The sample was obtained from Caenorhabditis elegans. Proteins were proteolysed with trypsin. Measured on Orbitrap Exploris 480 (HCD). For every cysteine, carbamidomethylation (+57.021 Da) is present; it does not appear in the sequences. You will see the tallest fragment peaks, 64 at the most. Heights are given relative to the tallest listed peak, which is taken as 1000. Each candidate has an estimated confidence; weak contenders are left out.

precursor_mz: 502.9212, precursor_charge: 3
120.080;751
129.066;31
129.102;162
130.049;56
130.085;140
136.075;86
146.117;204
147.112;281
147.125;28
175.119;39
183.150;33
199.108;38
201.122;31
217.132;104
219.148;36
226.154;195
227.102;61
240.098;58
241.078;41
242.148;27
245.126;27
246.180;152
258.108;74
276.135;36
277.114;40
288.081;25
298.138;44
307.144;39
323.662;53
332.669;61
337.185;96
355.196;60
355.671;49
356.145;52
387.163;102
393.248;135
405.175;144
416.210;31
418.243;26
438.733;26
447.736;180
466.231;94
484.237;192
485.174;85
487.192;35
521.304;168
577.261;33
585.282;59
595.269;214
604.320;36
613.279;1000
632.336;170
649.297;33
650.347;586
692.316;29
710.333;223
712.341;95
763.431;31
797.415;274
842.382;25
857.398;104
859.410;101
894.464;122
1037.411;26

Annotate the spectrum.
147.11 → y1
246.18 → y2
393.25 → y3
521.30 → y4
650.35 → y5
797.42 → y6
894.46 → y7
447.74 → y7^2
226.15 → b2
355.20 → b3
484.24 → b4
613.28 → b5
307.14 → b5^2
710.33 → b6
355.67 → b6^2
857.40 → b7
129.10 → y1-18
130.09 → y1-17
632.34 → y5-18
438.73 → y7-18^2
337.19 → b3-18
466.23 → b4-18
595.27 → b5-18
298.14 → b5-18^2
692.32 → b6-18
585.28 → a5
199.11 → PE-28 internal
217.13 → PF-28 internal
227.10 → PE internal
240.10 → EQ-18 internal
245.13 → PF internal
258.11 → EQ internal
276.14 → QF internal
277.11 → FE internal
356.15 → PEE internal
387.16 → FEQ-18 internal
405.18 → FEQ internal
649.30 → PFEQF internal
120.08 → immonium F

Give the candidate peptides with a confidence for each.
KPEEEPFEQFVK
Probability: 99%
Not ruled out: none found

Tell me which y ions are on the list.
y1, y2, y3, y4, y5, y6 and y7.

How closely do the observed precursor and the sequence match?
The theoretical m/z is 502.9207, which gives an error of +1.0 ppm.

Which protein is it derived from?
Ubiquitin carboxyl-terminal hydrolase 7 (math-33, Q7JKC3), residues 819 to 830.

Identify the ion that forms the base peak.
The ion b5 accounts for m/z 613.279: the first 5 residues (KPEEE), charge 1+.